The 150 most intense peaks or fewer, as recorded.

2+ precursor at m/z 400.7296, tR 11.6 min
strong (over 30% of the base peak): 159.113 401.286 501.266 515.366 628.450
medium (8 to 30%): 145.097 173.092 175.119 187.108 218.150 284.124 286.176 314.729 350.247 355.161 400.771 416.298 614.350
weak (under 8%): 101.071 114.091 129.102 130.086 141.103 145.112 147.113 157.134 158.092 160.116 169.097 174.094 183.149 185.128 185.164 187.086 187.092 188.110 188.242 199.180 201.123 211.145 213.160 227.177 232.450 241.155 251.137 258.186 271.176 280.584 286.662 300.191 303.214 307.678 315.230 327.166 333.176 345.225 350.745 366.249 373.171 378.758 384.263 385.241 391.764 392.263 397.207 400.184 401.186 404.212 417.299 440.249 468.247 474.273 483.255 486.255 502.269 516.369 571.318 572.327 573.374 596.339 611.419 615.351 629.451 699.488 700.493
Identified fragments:
147.113: y1 +K
218.150: y2 +A
333.176: y3 +D
404.212: y4 +A
501.266: y5 +P
251.137: y5^2+
614.350: y6 +I
307.678: y6^2+
187.108: b2 +SV
300.191: b3 +I
129.102: y1-H2O
130.086: y1-NH3
201.123: y2-NH3
483.255: y5-H2O
596.339: y6-H2O
169.097: b2-H2O
159.113: a2
284.124: int PAD
355.161: int PADA
397.207: int IPAD
160.116: a2 isotope
188.110: b2 isotope
502.269: y5 isotope
615.351: y6 isotope
Plausible peptides:
* SVIPADAK, firm, 99%
Calculated mass: 799.4440 Da
Bonds covered: 6 of 7
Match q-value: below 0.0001
From protein: Transcriptional regulator, DeoR family (Amuc_0468, B2UNT6)
Species: Akkermansia muciniphila
Order not shown by the fragments: S1-V2

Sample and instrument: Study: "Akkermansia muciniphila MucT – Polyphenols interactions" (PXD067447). The specimen is from Akkermansia muciniphila ATCC BAA-835. Sample conditions: strain: MucT (ATCC BAA-835); material: cells; medium: basal medium; treatment: vehicle control; time: 12 h. Peptides were generated by digestion with trypsin. Acquired on Orbitrap Exploris 480 with HCD.